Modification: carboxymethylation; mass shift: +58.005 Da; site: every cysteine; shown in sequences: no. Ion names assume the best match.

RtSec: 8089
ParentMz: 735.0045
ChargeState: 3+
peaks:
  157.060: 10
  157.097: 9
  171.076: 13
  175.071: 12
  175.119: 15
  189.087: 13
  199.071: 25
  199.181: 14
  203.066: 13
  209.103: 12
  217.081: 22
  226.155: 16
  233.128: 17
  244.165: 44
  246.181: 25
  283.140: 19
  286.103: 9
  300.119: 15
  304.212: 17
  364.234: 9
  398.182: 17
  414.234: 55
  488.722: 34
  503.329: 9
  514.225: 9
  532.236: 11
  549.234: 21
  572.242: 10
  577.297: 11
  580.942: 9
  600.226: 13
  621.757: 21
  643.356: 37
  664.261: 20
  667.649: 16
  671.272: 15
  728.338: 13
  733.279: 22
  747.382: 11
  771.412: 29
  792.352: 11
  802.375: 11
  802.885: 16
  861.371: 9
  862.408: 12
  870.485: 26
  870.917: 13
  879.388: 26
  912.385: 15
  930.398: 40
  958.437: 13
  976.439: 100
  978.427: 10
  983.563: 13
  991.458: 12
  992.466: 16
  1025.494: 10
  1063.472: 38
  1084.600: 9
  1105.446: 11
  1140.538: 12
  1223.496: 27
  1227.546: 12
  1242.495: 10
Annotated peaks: 244.165 y2 +PK; 549.234 y5 +CGS; 664.261 y6 +D; 792.352 y7 +K; 879.388 y8 +S; 976.439 y9 +P; 488.722 y9 2+; 1063.472 y10 +S; 532.236 y10 2+; 802.375 y16 2+; 870.917 y17 2+ +H; 667.649 y19 3+ +PY; 203.066 b2 +SD; 300.119 b3 +P; 671.272 b6 +YHA; 930.398 b9 +TTG; 514.225 b10 2+ +P; 1140.538 b11 +L; 1227.546 b12 +S; 226.155 y2-H2O; 157.097 y3-H2O 2+; 861.371 y8-H2O; 958.437 y9-H2O; 862.408 y17-NH3 2+; 992.466 y19-NH3 2+; 912.385 b9-H2O; 175.071 a2; 209.103 internal-HA; 398.182 internal-PYH
Plausible peptides: {"SDPYHATTGPLSPSKDCGSPK": "confident"}
Mods: only the fixed ones; Molecular formula: C93H143N25O35S; Theoretical neutral mass: 2201.9899 Da; Precursor error: +0.8 ppm; Intensity explained: 50%; Cleavages seen: 14 of 20; Neutral mass: 2201.992 Da; Order not fixed by the main ion series: S1-D2, T7-G9, C17-S19, P20-K21

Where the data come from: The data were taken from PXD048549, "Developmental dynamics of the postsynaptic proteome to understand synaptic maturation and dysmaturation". The study's record names Callithrix jacchus and Mus musculus. Sample conditions: health: normal; time: adult; extract: postsynaptic density fraction. Digest: trypsin. Instrument and fragmentation method: Q Exactive HF-X, HCD.